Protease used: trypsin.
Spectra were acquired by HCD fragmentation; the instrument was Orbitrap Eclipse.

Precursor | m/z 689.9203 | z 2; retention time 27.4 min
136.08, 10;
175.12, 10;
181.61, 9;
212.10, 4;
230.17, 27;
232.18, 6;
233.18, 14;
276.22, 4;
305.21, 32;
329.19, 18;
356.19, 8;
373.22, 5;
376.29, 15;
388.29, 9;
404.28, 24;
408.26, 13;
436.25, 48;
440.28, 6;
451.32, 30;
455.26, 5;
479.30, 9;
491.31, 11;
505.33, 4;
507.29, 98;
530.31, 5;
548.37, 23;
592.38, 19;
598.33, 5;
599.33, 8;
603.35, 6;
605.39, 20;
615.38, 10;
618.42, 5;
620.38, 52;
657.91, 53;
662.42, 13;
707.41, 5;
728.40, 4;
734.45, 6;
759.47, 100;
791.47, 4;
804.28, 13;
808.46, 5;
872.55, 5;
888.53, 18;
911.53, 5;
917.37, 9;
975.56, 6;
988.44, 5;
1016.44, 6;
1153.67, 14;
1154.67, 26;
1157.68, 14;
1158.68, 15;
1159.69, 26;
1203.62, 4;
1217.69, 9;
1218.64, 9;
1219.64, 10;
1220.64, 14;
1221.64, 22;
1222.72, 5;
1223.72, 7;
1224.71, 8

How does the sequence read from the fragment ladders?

The precursor's neutral mass is 1377.826 Da, given m/z 689.9203 and charge 2+.

y series (read from the C-terminus; start 19.018, water plus a proton):
y1 451.32: +432.30 = K(+304.21)
y2 548.37: +97.05 = P
y3 605.39: +57.02 = G
y4 662.42: +57.03 = G
y5 759.47: +97.05 = P
y6 872.55: +113.08 = L/I
Subtracting the last y ion from MH+: 506.28 = tentatively A + M, or D + S, or T + T, after taking off the terminal +304.21, order unknown

We read the b series from the N-terminus, starting from a proton (1.007):
b1 436.25: +435.24 = M with the terminal +304.21
b2 507.29: +71.04 = A
b3 620.38: +113.09 = L/I

The peptide matched here is [TMTpro]-MAIPGGPK[TMTpro]; its mass is calculated as 1377.830 Da. These steps cannot tell L from I.

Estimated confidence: near certain, 99%
Peak annotations:
212.10	PGG internal
305.21	whole tag
408.26	a1+
436.25	b1+
451.32	y1+
479.30	a2+
507.29	b2+
548.37	y2+
592.38	a3+
605.39	y3+
620.38	b3+
662.42	y4+
759.47	y5+
872.55	y6+